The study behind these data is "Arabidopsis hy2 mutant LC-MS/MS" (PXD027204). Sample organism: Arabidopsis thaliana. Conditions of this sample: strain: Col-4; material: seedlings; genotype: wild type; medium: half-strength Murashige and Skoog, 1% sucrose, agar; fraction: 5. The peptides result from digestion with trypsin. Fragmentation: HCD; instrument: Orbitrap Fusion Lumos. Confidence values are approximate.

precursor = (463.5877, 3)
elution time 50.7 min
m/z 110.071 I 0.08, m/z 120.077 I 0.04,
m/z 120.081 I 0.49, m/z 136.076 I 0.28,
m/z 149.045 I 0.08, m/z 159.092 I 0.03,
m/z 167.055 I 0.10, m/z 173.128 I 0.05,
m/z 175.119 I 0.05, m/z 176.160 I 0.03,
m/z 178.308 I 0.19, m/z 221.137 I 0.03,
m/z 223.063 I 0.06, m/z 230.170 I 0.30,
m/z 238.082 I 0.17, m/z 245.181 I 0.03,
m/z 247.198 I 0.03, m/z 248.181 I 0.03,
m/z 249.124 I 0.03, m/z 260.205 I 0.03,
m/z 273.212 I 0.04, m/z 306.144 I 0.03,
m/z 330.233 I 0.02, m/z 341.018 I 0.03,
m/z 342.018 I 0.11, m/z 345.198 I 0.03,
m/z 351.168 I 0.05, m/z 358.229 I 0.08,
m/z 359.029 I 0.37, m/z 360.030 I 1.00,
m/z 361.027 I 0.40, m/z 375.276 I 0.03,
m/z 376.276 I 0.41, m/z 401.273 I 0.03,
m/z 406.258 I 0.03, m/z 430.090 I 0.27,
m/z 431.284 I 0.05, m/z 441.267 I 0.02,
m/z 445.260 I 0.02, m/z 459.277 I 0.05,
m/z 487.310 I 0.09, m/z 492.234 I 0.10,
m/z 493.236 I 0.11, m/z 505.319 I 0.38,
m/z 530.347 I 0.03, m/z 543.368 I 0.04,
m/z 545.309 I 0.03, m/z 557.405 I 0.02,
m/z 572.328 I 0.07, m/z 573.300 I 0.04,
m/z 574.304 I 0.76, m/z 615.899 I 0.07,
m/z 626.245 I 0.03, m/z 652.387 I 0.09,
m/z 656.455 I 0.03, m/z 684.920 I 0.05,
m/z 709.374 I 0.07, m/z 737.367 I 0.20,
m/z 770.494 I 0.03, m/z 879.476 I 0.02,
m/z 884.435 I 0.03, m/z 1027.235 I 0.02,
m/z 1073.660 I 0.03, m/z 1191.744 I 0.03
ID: (+229.16)-QTDYFEK(+229.16) [very strong]
Formula: C58[13C]8H99N11[15N]2O19
Calculated mass: 1387.7389 Da
Error: +1.7 ppm
Share of listed intensity explained: 44%
Bonds covered: 6 of 6
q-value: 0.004
Neutral mass: 1387.741 Da
Identified fragments:
m/z 110.071 I 0.08 "unassigned", m/z 120.077 I 0.04 "unassigned",
m/z 120.081 I 0.49 "imm. F", m/z 136.076 I 0.28 "imm. Y",
m/z 149.045 I 0.08 "unassigned", m/z 159.092 I 0.03 "unassigned",
m/z 167.055 I 0.10 "unassigned", m/z 173.128 I 0.05 "unassigned",
m/z 175.119 I 0.05 "unassigned", m/z 176.160 I 0.03 "unassigned",
m/z 178.308 I 0.19 "unassigned", m/z 221.137 I 0.03 "unassigned",
m/z 223.063 I 0.06 "unassigned", m/z 230.170 I 0.30 "intact tag",
m/z 238.082 I 0.17 "unassigned", m/z 245.181 I 0.03 "unassigned",
m/z 247.198 I 0.03 "unassigned", m/z 248.181 I 0.03 "unassigned",
m/z 249.124 I 0.03 "unassigned", m/z 260.205 I 0.03 "unassigned",
m/z 273.212 I 0.04 "unassigned", m/z 306.144 I 0.03 "unassigned",
m/z 330.233 I 0.02 "a1", m/z 341.018 I 0.03 "unassigned",
m/z 342.018 I 0.11 "unassigned", m/z 345.198 I 0.03 "unassigned",
m/z 351.168 I 0.05 "unassigned", m/z 358.229 I 0.08 "b1",
m/z 359.029 I 0.37 "unassigned", m/z 360.030 I 1.00 "unassigned",
m/z 361.027 I 0.40 "unassigned", m/z 375.276 I 0.03 "unassigned",
m/z 376.276 I 0.41 "y1", m/z 401.273 I 0.03 "unassigned",
m/z 406.258 I 0.03 "unassigned", m/z 430.090 I 0.27 "unassigned",
m/z 431.284 I 0.05 "a2", m/z 441.267 I 0.02 "b2-H2O",
m/z 445.260 I 0.02 "unassigned", m/z 459.277 I 0.05 "b2",
m/z 487.310 I 0.09 "y2-H2O", m/z 492.234 I 0.10 "unassigned",
m/z 493.236 I 0.11 "unassigned", m/z 505.319 I 0.38 "y2",
m/z 530.347 I 0.03 "unassigned", m/z 543.368 I 0.04 "unassigned",
m/z 545.309 I 0.03 "unassigned", m/z 557.405 I 0.02 "unassigned",
m/z 572.328 I 0.07 "unassigned", m/z 573.300 I 0.04 "unassigned",
m/z 574.304 I 0.76 "b3", m/z 615.899 I 0.07 "unassigned",
m/z 626.245 I 0.03 "unassigned", m/z 652.387 I 0.09 "y3",
m/z 656.455 I 0.03 "unassigned", m/z 684.920 I 0.05 "unassigned",
m/z 709.374 I 0.07 "a4", m/z 737.367 I 0.20 "b4",
m/z 770.494 I 0.03 "unassigned", m/z 879.476 I 0.02 "unassigned",
m/z 884.435 I 0.03 "b5", m/z 1027.235 I 0.02 "unassigned",
m/z 1073.660 I 0.03 "unassigned", m/z 1191.744 I 0.03 "unassigned"